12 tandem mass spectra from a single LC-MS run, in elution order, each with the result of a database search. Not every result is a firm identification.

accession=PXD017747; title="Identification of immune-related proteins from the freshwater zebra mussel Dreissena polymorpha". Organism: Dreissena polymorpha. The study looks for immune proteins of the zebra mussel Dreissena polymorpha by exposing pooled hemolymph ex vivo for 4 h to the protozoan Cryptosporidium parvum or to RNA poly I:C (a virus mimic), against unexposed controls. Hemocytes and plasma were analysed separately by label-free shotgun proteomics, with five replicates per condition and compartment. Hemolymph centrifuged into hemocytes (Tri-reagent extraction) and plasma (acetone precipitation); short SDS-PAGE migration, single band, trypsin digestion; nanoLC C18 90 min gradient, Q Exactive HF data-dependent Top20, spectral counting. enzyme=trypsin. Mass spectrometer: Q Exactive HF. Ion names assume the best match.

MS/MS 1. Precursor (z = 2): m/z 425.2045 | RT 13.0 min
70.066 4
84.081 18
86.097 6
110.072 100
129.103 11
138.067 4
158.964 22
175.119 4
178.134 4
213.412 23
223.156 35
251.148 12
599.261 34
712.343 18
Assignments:
m/z 599.261: y_5
m/z 712.343: y_6
m/z 251.148: b_2
m/z 223.156: a_2
m/z 70.066: P immonium
m/z 86.097: L/I immonium
m/z 110.072: H immonium
Proposed sequence: HLPVSHC[+57.0215]
Match confidence: possible, 45%

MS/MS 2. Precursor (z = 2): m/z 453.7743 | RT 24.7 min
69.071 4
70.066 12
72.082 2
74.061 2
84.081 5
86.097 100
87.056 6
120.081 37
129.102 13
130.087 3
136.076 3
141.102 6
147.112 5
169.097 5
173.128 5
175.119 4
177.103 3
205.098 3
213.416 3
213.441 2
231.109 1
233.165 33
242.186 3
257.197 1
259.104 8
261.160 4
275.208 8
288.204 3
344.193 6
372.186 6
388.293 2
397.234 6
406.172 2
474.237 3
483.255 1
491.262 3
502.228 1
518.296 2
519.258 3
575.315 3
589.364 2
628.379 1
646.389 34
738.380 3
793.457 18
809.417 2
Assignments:
m/z 147.112: y_1
m/z 261.160: b_2
m/z 518.296: b_4
m/z 646.389: b_5
m/z 129.102: y_1-H2O
m/z 130.087: y_1-NH3
m/z 628.379: b_5-H2O
m/z 233.165: a_2
m/z 242.186: int. LK
m/z 372.186: int. EKN
m/z 84.081: K-NH3 immonium
m/z 86.097: L/I immonium
m/z 87.056: N immonium
m/z 120.081: F immonium
Proposed sequence: FLKEKNK
Match confidence: unlikely, 25%
Other candidates: DKQFLKK [unlikely, 5%]; FLEKKNK [unlikely, 5%]

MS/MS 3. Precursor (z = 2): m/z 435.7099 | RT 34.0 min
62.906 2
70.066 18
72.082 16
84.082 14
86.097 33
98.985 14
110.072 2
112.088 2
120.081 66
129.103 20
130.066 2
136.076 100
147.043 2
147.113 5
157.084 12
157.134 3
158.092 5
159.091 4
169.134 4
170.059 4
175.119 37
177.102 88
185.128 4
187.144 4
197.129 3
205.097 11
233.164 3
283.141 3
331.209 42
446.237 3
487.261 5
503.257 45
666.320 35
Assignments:
m/z 175.119: y_1
m/z 331.209: y_3
m/z 446.237: y_4
m/z 503.257: y_5
m/z 666.320: y_6
m/z 205.097: b_2
m/z 158.092: y_1-NH3
m/z 177.102: a_2
m/z 72.082: V immonium
m/z 112.088: R-NH3 immonium
m/z 120.081: F immonium
m/z 136.076: Y immonium
Proposed sequence: GFYGDGVR
Match confidence: probable, 90%
Modifications: none
Calculated monoisotopic mass: 869.4032 Da
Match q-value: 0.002
From protein: Thrombospondin (DPMN_108994, A0A9D4QLI8)
Organism: Dreissena polymorpha
Order not shown by the fragments: G1-F2, G6-V7

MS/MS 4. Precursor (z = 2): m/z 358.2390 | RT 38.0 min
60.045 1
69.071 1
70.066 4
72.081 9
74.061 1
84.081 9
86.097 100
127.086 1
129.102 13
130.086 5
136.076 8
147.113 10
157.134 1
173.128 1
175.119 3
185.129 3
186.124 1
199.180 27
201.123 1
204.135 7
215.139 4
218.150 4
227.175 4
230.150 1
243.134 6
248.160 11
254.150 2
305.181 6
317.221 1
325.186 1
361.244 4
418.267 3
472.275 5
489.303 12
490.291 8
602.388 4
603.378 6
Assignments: nothing assigned
Proposed sequence: unknown

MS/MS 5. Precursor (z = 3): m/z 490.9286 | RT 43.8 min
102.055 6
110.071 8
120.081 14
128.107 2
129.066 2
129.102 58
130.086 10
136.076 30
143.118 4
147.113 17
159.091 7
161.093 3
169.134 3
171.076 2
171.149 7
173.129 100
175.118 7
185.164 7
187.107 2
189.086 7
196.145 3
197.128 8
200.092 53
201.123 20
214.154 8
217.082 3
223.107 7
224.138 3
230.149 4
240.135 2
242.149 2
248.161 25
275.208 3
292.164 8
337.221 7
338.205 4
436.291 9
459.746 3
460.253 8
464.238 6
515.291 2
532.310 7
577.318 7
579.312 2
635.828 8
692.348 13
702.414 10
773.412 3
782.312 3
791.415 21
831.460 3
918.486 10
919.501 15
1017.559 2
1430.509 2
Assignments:
m/z 147.113: y_1
m/z 532.310: y_5
m/z 692.348: y_6
m/z 791.415: y_7
m/z 919.501: y_8
m/z 460.253: y_8++
m/z 635.828: y_11++
m/z 201.123: b_2
m/z 129.102: y_1-H2O
m/z 130.086: y_1-NH3
m/z 515.291: y_5-NH3
m/z 773.412: y_7-H2O
m/z 173.129: a_2
m/z 136.076: Y immonium
Proposed sequence: SLTYSKVC[+57.0215]QSAVK
Match confidence: likely, 80%

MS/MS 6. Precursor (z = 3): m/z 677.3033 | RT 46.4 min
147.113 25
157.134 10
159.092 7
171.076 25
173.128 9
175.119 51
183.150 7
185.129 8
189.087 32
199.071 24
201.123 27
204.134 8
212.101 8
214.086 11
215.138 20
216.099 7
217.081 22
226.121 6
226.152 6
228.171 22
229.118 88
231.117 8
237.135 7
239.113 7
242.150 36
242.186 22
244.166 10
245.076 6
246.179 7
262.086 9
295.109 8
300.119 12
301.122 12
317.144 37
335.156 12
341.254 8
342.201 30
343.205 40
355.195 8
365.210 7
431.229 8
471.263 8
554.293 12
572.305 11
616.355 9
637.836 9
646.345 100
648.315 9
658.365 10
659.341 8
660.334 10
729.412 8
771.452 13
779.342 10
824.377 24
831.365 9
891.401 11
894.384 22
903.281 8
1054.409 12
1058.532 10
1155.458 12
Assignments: nothing assigned
Proposed sequence: not identified

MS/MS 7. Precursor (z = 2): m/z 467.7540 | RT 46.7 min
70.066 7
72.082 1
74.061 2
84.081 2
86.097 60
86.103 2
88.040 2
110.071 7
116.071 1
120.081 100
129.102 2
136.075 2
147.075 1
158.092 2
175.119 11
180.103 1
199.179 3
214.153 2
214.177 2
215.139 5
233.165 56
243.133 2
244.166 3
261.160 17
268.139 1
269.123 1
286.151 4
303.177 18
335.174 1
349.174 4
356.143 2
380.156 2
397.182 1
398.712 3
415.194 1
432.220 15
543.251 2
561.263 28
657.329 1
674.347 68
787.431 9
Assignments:
m/z 175.119: y_1
m/z 303.177: y_2
m/z 432.220: y_3
m/z 561.263: y_4
m/z 674.347: y_5
m/z 787.431: y_6
m/z 261.160: b_2
m/z 158.092: y_1-NH3
m/z 286.151: y_2-NH3
m/z 415.194: y_3-NH3
m/z 543.251: y_4-H2O
m/z 233.165: a_2
m/z 215.139: int. LE-CO
m/z 243.133: int. LE
m/z 86.097: L/I immonium
m/z 120.081: F immonium
Proposed sequence: FLLEEQR
Match confidence: confident, 98%
Modifications: none
Calculated monoisotopic mass: 933.4920 Da
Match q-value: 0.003
Order not shown by the fragments: none

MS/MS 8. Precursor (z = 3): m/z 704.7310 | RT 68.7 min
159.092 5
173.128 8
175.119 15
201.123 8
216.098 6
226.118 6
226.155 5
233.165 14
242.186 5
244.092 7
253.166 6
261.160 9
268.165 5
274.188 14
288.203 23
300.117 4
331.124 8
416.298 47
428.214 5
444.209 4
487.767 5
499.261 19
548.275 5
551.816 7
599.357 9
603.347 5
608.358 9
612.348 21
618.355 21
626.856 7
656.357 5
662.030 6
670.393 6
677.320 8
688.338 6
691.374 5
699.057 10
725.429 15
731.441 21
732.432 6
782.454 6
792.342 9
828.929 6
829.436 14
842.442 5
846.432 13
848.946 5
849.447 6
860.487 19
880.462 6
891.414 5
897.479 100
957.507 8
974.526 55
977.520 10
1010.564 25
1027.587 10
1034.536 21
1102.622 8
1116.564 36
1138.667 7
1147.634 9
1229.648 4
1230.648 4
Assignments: nothing assigned
Proposed sequence: no peptide assigned

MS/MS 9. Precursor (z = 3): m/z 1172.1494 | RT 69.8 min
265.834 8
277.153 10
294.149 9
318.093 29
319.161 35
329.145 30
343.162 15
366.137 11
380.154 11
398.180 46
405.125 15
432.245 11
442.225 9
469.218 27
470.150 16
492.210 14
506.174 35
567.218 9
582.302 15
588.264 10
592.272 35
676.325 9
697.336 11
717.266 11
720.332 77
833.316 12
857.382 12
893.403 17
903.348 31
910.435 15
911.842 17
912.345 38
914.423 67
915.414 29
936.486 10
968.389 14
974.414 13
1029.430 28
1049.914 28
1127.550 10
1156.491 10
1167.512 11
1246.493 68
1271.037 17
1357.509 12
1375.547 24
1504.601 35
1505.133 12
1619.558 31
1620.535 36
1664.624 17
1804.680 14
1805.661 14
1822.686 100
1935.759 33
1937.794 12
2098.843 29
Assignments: nothing assigned
Proposed sequence: no reliable match

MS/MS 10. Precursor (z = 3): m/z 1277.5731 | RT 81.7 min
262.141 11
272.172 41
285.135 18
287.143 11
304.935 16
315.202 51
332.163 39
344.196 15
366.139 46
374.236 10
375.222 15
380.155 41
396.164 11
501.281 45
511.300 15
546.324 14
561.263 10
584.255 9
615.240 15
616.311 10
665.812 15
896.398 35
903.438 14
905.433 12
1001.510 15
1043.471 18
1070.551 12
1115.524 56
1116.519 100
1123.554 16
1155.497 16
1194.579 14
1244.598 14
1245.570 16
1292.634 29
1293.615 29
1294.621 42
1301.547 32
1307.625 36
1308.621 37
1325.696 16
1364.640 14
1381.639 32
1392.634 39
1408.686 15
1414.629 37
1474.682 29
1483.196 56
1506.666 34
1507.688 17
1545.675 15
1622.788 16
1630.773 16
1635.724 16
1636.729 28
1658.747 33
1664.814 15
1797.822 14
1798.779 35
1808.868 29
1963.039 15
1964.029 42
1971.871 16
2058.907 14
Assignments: nothing assigned
Proposed sequence: none found

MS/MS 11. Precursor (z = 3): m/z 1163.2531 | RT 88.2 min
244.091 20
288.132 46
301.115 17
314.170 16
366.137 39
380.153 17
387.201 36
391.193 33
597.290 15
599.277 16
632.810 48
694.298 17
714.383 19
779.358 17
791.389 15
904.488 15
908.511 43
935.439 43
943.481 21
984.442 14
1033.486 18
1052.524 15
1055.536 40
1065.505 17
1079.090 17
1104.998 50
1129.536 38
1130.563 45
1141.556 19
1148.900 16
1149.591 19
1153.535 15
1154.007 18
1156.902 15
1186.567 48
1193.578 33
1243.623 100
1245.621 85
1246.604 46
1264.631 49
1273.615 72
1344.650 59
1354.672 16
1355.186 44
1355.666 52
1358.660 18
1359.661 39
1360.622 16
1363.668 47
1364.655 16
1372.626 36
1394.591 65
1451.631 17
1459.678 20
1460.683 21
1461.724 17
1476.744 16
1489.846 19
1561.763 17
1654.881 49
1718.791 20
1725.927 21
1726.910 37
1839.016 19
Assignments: nothing assigned
Proposed sequence: no confident match

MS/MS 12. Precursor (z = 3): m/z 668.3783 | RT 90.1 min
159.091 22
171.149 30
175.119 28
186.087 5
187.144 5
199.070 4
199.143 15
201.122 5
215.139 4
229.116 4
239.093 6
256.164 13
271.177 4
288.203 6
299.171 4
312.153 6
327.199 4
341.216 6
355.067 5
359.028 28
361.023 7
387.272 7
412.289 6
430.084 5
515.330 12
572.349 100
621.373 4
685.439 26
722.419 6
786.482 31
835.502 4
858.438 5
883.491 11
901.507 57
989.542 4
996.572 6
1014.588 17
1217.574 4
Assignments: nothing assigned
Proposed sequence: unassigned